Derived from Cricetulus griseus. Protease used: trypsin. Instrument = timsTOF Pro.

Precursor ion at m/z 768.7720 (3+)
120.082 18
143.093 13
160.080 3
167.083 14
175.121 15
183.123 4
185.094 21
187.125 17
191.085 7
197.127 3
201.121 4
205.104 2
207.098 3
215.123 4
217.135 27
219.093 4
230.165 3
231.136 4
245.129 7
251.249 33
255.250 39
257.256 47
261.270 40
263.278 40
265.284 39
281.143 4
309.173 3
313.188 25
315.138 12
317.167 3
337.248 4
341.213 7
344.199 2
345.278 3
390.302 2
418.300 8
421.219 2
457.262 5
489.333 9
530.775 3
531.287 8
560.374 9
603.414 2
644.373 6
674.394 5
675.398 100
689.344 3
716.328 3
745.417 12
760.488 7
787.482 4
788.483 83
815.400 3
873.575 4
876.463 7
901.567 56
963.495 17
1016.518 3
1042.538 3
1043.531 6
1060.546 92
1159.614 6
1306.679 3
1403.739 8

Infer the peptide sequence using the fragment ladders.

The precursor m/z of 768.7720 at charge 3+ translates to a neutral mass of 2303.294 Da.

Reading the y ions from the C-terminus, with water plus a proton (19.018) as the start:
y1 175.121: +156.103 = R
y 531.287: +356.166 = an unread stretch
y 644.373: +113.086 = L/I
y 745.417: +101.044 = T
y 876.463: +131.046 = M
y 963.495: +87.032 = S
y 1060.546: +97.051 = P
y 1159.614: +99.068 = V
y 1306.679: +147.065 = F
y 1403.739: +97.060 = P
Gap between the last y ion and the whole peptide (MH+): 900.56 = an unread stretch

b series, N-terminal end first, starting from the mass of a proton (1.007):
b1 418.300: +417.293 = L/I with the terminal +304.21
b2 489.333: +71.033 = A
b3 560.374: +71.041 = A
b4 675.398: +115.024 = D
b5 788.483: +113.085 = L/I
b6 901.567: +113.084 = L/I

That gives [+304.2071]-LAADLLPFVPSMTL[gap 356.166]R; these steps do not settle the rest. I and L are not distinguished.

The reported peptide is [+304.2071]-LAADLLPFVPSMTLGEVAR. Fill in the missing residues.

356.166 Da is GEVA, whose residues add up to 356.170.
Its calculated mass is 2303.288 Da, and the precursor gives 2303.294.

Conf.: confident
Peak assignments: imm(F) at 120.082 | int PS-H2O at 167.083 | y1 at 175.121 | int PS at 185.094 | int VP at 197.127 | int PF-CO at 217.135 | int PF at 245.129 | int PFV at 344.199 | a1 at 390.302 | b1 at 418.300 | b2 at 489.333 | y10²⁺ at 530.775 | y5 at 531.287 | b3 at 560.374 | y6 at 644.373 | b4 at 675.398 | y7 at 745.417 | a5 at 760.488 | b5 at 788.483 | a6 at 873.575 | y8 at 876.463 | b6 at 901.567 | y9 at 963.495 | y10-H2O at 1042.538 | y10-NH3 at 1043.531 | y10 at 1060.546 | y11 at 1159.614 | y12 at 1306.679 | y13 at 1403.739